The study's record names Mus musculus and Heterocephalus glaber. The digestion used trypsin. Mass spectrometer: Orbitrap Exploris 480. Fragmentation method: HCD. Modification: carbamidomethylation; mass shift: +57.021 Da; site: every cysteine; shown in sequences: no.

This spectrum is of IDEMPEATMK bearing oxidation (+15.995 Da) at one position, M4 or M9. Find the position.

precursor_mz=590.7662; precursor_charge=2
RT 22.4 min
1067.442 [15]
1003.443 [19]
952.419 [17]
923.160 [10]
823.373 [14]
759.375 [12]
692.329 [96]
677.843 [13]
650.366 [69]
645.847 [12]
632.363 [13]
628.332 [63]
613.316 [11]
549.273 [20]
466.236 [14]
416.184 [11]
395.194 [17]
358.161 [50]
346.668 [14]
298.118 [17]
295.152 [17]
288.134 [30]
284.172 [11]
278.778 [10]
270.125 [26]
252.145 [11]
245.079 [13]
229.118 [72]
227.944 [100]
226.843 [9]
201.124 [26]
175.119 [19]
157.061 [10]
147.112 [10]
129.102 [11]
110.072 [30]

Ion evidence (y3 at 395.194, y4 at 466.236 and y6 at 692.329) fits M9, not M4. The site is M9, and the peptide is written IDEMPEATM[Oxidation]K.

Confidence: 99%
Labelled peaks: 147.112 is y1 +K; 395.194 is y3 +TM[Oxidation]; 466.236 is y4 +A; 692.329 is y6 +PE; 346.668 is y6 2+; 823.373 is y7 +M; 952.419 is y8 +E; 1067.442 is y9 +D; 229.118 is b2 +ID; 358.161 is b3 +E; 129.102 is y1-H2O; 628.332 is y6-CH4SO; 759.375 is y7-CH4SO; 1003.443 is y9-CH4SO; 201.124 is a2